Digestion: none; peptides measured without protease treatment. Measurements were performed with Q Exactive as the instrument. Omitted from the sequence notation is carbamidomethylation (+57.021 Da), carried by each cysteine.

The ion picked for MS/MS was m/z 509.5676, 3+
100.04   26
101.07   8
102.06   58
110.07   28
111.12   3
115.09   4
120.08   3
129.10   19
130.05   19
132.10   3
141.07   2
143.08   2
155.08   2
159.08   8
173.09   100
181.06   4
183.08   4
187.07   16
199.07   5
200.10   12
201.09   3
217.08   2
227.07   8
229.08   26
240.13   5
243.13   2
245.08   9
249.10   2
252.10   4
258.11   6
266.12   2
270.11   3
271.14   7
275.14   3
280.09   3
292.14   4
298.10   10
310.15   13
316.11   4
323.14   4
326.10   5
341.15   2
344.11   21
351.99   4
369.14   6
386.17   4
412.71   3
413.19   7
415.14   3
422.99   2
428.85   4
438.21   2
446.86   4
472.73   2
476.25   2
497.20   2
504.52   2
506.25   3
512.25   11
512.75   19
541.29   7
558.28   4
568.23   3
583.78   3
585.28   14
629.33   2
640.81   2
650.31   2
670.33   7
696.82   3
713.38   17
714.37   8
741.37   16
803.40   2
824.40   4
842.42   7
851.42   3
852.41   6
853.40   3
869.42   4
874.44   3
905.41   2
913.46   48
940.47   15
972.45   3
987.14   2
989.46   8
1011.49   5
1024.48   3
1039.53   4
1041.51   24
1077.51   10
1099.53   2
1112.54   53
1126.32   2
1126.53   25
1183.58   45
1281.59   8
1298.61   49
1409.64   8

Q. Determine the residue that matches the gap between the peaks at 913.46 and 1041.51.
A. Delta = 128.05; match: glutamine (Q) (residue mass 128.06).

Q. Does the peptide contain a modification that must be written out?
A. Yes, report acetylation on the N-terminus.

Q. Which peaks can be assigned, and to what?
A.
immonium Q 101.07
immonium E 102.06
immonium H 110.07
int AA-CO 115.09
immonium F 120.08
int AA 143.08
y2-H2O 155.08
int DA-CO 159.08
y2 173.09
int DA 187.07
int AQ 200.10
a2 201.09
int ED-CO 217.08
int ED-H2O 227.07
b2 229.08
int ED 245.08
int DAA 258.11
int QH 266.12
int AAQ 271.14
y3-H2O 292.14
y3 310.15
a3 316.11
b3-H2O 326.10
b3 344.11
int DAAQ 386.17
y7-H2O^2 412.71
y7-NH3^2 413.19
b4 415.14
y4 438.21
int AEKF 476.25
y9-H2O^2 512.25
y9-NH3^2 512.75
int KFQH 541.29
y11-NH3^2 583.78
y5 585.28
y12-H2O^2 640.81
y6 713.38
y7-H2O 824.40
y7 842.42
y8 913.46
y9-NH3 1024.48
y9 1041.51
y10 1112.54
y11 1183.58
y12-NH3 1281.59
y12 1298.61
y13-H2O 1409.64

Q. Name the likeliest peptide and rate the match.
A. [Acetyl]-GEDAAQAEKFQHPG (99%)

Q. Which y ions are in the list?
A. y2, y3, y4, y5, y6, y7, y8, y9, y10, y11 and y12.

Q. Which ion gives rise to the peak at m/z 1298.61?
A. m/z 1298.61 is identified as y12, representing the last 12 residues (DAAQAEKFQHPG), charge 1+.

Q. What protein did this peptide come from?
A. Caveolae-associated protein 2 (CAVIN2, O95810), residues 2 to 15.

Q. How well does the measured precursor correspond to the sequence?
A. Error +0.8 ppm vs. calculated m/z 509.5672.